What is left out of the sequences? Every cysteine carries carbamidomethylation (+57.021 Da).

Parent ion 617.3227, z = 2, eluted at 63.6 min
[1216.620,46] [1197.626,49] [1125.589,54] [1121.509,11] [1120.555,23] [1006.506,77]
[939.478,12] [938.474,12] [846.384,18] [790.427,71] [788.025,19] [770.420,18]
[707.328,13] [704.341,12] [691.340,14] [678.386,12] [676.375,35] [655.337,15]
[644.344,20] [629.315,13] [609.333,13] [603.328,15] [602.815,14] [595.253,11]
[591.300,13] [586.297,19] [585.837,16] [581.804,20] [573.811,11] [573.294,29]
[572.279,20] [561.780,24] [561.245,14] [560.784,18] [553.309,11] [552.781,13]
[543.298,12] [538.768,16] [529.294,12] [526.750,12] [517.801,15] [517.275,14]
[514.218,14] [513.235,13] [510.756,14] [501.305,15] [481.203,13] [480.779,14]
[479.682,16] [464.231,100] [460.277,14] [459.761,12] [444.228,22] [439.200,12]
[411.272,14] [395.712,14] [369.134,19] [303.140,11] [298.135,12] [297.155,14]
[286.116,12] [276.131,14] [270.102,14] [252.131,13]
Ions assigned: 464.231 y4+ | 676.375 y6+ | 790.427 y7+ | 395.712 y7++ | 1006.506 y9+ | 1120.555 y10+ | 560.784 y10++ | 297.155 b3+ | 444.228 b4+ | 770.420 b7+
Likeliest peptide: INS(-18.01)FNLVTGMR
Estimated probability: 85%
Formula: C54H88N16O15S | Calculated mass: 1232.6336 Da | Explained intensity: 30% | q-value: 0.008 | Measured neutral mass: 1232.631 Da | Order taken from the database: L6-V7, T8-R11

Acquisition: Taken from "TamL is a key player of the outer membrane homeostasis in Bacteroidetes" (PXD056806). Sample source (organism): Flavobacterium johnsoniae. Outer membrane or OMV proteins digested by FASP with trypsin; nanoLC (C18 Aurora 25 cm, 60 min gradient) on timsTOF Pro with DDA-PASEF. The sample: medium: CYE medium. Proteins were proteolysed with trypsin. Instrument = timsTOF Pro.